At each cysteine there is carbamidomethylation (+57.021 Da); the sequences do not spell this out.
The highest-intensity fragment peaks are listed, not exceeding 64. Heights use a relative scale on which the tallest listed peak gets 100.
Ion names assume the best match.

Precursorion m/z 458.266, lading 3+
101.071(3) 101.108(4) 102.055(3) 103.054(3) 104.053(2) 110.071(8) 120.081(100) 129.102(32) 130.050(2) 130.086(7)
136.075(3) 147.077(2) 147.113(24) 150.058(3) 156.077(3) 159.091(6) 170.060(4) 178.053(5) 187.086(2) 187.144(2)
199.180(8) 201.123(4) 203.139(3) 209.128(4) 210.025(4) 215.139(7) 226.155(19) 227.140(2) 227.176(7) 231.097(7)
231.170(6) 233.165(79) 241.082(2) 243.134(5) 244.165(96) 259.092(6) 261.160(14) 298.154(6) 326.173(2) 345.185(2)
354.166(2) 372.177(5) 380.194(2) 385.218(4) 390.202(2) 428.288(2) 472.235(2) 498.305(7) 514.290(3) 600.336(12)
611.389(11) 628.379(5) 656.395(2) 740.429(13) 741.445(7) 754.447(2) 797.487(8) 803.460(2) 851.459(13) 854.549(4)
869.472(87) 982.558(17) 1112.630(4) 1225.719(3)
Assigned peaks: 147.113 is y1, 244.165 is y2, 628.379 is y5, 854.549 is y7, 1112.630 is y9, 1225.719 is y10, 261.160 is b2, 390.202 is b3, 129.102 is y1-H2O, 130.086 is y1-NH3, 226.155 is y2-H2O, 227.140 is y2-NH3, 233.165 is a2, 199.180 is LL-CO internal, 215.139 is IE-CO internal, 227.176 is LL internal, 231.097 is EE-CO internal, 241.082 is EE-H2O internal, 243.134 is IE internal, 259.092 is EE internal, 354.166 is IEE-H2O internal, 372.177 is IEE internal, 385.218 is IRD internal, 498.305 is LIRD internal, 101.108 is immonium K, 102.055 is immonium E, 120.081 is immonium F
Leading candidate: FIEELLIRDPK, 98%
Chemical formula: C64H105N15O18; Bonds covered: 7 of 10; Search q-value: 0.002; Source protein: Obscurin (obscurin, I2G9D9); Position in protein: 42-52; Taxon: Nematostella vectensis; Measured neutral mass: 1371.776 Da; Order not shown by the fragments: I7-D9

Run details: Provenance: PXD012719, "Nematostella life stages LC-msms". Sampled organism(s): Nematostella vectensis. enzyme=trypsin. Acquired on Q Exactive. These are deconvoluted peaks, so an ion of higher charge, the precursor included, can appear at its 1+ m/z.